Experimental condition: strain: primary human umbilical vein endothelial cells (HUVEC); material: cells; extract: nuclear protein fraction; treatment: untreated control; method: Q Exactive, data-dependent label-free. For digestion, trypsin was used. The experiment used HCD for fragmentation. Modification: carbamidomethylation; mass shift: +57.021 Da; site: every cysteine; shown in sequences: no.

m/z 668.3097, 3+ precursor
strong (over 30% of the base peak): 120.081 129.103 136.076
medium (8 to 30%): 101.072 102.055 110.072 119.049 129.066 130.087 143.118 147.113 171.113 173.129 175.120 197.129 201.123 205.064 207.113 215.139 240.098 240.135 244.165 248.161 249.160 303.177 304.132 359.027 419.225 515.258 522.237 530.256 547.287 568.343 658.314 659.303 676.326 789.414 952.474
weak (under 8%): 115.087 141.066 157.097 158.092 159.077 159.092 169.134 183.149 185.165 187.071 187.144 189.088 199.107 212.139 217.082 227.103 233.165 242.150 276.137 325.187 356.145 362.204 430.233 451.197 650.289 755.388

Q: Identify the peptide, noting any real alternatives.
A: M[Oxidation]GVFAQADGSAYIEQGNTK (confidence 0.99)

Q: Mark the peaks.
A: 147.113: y1 +K; 248.161: y2 +T; 362.204: y3 +N; 419.225: y4 +G; 547.287: y5 +Q; 676.326: y6 +E; 789.414: y7 +I; 952.474: y8 +Y; 205.064: b2 +M[Oxidation]G; 304.132: b3 +V; 451.197: b4 +F; 522.237: b5 +A; 129.103: y1-H2O; 130.087: y1-NH3; 530.256: y5-NH3; 658.314: y6-H2O; 659.303: y6-NH3; 141.066: b2-CH4SO; 240.135: b3-CH4SO; 276.137: a3; 157.097: internal GV; 159.077: internal SA; 187.071: internal AD; 101.072: immonium Q; 102.055: immonium E; 120.081: immonium F; 136.076: immonium Y

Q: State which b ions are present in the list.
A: b2, b3, b4 and b5.

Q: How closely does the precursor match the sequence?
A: The error is -1.5 ppm, given a calculated m/z of 668.3107.